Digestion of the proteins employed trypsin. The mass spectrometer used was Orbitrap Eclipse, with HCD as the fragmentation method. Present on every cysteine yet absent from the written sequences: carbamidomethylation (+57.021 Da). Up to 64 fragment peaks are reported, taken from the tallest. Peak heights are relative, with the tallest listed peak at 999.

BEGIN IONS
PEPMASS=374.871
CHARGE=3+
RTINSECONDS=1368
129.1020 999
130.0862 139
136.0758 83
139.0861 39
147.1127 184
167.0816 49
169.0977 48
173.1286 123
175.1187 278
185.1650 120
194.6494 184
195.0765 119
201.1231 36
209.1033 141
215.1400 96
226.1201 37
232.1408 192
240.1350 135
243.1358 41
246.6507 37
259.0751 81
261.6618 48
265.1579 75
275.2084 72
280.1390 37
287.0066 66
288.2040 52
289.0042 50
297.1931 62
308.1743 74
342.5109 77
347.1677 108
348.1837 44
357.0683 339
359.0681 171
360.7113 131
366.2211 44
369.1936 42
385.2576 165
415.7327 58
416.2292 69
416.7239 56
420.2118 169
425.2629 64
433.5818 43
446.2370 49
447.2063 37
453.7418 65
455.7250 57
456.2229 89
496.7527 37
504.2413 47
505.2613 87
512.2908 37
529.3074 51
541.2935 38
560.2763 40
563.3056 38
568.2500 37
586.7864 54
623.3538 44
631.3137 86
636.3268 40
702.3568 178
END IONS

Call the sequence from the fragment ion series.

The precursor is at m/z 374.871, its charge is 3+, and its neutral mass is 1121.591 Da.

y series, read from the C-terminus, starting from water plus a proton (19.018):
y1 175.1187: +156.1009 = R
y2 232.1408: +57.0221 = G
y3 347.1677: +115.0269 = D
y4 446.2370: +99.0693 = V
y5 560.2763: +114.0393 = N
y6 631.3137: +71.0374 = A
y7 702.3568: +71.0431 = A
From: last y ion; to: whole peptide (MH+); difference: 420.24 = a gap of unknown composition

Sequence with mass gaps: [420.24]AANVDGR.

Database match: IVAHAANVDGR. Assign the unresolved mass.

The gap of 420.24 is IVAH, calculated 420.249.
Its calculated mass is 1121.594 Da, and the precursor gives 1121.591.

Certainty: 99%
Peaks accounted for:
mz,ion
175.12,y1
232.14,y2
702.36,y7
420.21,y8++
185.17,a2
347.17,y3
505.26,y10++
631.31,y6
308.17,internal VAH
455.73,y9++
446.24,y4
369.19,p-NH3+++
560.28,y5
246.65,b5++
447.21,y9-NH3++
280.14,internal AHA
496.75,y10-NH3++